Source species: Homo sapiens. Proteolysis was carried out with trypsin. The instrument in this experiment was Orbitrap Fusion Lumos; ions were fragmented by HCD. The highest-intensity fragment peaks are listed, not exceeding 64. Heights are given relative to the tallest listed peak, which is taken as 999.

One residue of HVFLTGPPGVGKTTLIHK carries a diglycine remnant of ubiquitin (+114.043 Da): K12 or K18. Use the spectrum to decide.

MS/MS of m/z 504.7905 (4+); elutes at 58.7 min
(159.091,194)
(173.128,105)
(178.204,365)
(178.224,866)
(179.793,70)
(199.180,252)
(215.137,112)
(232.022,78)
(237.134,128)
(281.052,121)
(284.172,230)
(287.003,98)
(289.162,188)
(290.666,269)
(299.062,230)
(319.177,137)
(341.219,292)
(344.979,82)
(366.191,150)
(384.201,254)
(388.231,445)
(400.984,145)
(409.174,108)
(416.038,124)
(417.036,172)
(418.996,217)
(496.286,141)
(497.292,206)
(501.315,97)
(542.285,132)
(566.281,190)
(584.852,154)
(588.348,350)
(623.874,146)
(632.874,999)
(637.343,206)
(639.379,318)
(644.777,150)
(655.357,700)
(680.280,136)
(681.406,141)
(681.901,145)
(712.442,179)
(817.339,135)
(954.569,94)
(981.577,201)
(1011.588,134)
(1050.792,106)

Site assignment: K12 (HVFLTGPPGVGK(gg)TTLIHK). For y(2) at 284.172 and y(6) at 712.442, K12 gives a match and placement on K18 gives none.

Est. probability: 0.99
Marked peaks: b(2) at 237.13, y(2) at 284.17, b(5)-18(2+) at 290.67, b(6)-18(2+) at 319.18, b(3)-18 at 366.19, b(3) at 384.20, b(4) at 497.29, y(11)-18(2+) at 623.87, y(11)(2+) at 632.87, b(6)-18 at 637.34, b(6) at 655.36, y(12)(2+) at 681.41, y(6) at 712.44, y(7) at 954.57, y(8) at 1011.59